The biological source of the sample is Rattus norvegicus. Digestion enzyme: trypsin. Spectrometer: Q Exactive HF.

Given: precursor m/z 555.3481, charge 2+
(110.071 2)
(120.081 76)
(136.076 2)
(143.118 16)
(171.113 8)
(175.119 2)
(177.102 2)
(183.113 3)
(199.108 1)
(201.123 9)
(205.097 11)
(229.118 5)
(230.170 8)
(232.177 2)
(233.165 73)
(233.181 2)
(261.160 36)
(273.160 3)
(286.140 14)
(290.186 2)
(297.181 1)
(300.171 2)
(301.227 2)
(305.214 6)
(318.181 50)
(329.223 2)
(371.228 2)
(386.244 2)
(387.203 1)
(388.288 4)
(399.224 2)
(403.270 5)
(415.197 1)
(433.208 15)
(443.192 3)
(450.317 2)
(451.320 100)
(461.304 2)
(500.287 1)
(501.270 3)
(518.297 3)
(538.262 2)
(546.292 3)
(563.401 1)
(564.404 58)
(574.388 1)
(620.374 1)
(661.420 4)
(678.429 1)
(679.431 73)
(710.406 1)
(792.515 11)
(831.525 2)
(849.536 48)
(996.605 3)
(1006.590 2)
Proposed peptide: IFGLDLK(tmtpro) - fairly confident, 95%
Modifications: a TMTpro tag on K7
Molecular formula: C47[13C]7H89N9[15N]2O13
Precursor mass error: -0.0 ppm
Bond coverage: 6 of 6
Neutral mass: 1108.682 Da
Order not shown by the fragments: none
Ions assigned:
mz,ion
451.320,y1
564.404,y2
679.431,y3
792.515,y4
849.536,y5
996.605,y6
261.160,b2
318.181,b3
546.292,b5
661.420,y3-H2O
831.525,y5-H2O
300.171,b3-H2O
233.165,a2
290.186,a3
518.297,a5
143.118,int(GL-CO)
171.113,int(GL)
177.102,int(FG-CO)
201.123,int(LD-CO)
205.097,int(FG)
229.118,int(LD)
286.140,int(GLD)
399.224,int(GLDL)
433.208,int(FGLD)
120.081,imm. F
305.214,tag ion